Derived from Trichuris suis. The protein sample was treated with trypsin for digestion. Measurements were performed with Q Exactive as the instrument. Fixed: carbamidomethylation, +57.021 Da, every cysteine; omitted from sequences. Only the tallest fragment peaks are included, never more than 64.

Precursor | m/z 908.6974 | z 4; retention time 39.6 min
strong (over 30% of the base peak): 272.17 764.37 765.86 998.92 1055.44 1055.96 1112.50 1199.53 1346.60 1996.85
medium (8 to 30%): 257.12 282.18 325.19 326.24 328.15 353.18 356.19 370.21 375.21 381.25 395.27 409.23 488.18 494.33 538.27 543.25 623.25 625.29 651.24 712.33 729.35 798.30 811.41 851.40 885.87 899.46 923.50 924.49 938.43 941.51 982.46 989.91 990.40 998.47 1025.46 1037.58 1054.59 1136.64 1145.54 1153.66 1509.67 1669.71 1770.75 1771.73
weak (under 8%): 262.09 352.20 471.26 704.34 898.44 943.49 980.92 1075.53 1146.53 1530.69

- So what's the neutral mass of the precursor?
  3630.760 Da; that is (m/z − 1.00728) times 4.

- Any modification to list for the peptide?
  Negative.

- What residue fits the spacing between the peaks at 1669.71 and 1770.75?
  Between the peaks lies a gap of 101.04, matching threonine (T), for which the residue mass is 101.05.

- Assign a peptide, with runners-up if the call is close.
  1) LVLSVSNNNLVQQILPETCYFSSSSSPEEHPR (99%)

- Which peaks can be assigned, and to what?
  y2 272.17
y3 409.23
y4 538.27
y6 764.37
y7 851.40
y8 938.43
y9 1025.46
y10 1112.50
y11 1199.53
y12 1346.60
y13 1509.67
y14 1669.71
y15 1770.75
y15^2 885.87
y17 1996.85
y17^2 998.92
b3 326.24
b9 941.51
b10 1054.59
b11 1153.66
y17-H2O^2 989.91
y17-NH3^2 990.40
b4-H2O 395.27
b5-H2O 494.33
b9-H2O 923.50
internal QQ 257.12
internal TC 262.09
internal PET 328.15
internal VQQ 356.19
internal QQI 370.21
internal PETC 488.18
internal PETCY 651.24